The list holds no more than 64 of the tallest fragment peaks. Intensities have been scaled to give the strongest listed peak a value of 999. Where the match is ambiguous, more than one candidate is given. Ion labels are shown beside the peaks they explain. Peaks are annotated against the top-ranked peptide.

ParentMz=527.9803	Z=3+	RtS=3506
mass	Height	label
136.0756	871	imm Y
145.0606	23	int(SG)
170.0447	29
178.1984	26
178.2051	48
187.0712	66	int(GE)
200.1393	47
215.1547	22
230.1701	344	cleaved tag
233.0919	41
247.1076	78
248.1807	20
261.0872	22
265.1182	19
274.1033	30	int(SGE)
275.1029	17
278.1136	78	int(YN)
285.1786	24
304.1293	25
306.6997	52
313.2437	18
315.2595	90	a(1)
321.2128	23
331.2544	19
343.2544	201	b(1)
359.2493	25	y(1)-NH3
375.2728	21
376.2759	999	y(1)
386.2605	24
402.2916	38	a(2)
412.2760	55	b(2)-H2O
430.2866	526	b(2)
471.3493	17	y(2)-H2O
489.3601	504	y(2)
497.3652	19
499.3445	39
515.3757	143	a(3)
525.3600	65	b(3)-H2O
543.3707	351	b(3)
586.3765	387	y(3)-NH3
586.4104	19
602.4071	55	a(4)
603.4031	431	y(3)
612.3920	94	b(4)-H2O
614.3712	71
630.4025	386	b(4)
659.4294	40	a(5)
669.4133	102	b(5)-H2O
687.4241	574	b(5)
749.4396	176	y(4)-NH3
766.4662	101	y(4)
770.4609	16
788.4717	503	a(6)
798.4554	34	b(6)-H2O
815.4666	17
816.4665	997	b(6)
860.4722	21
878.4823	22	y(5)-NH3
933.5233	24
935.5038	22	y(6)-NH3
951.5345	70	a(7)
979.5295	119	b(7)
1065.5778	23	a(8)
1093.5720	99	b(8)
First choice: [+229.1629]-LSISGEYNLK[+229.1629] [99%]
Calculated mass: 1580.9180 Da
Share of listed intensity explained: 92%
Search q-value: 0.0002
Neutral mass: 1580.919 Da

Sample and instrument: The sample was taken from Mus musculus. The sample: run type: fraction series; material: liver; genotype: Hlcs floxed; time: 24 h fasted; tmt mix: eGFP-injected control and iCre-injected Hlcs liver knockout; fraction: 11. The peptides result from digestion with trypsin. The instrument was Orbitrap Fusion Lumos, and the fragmentation method was HCD.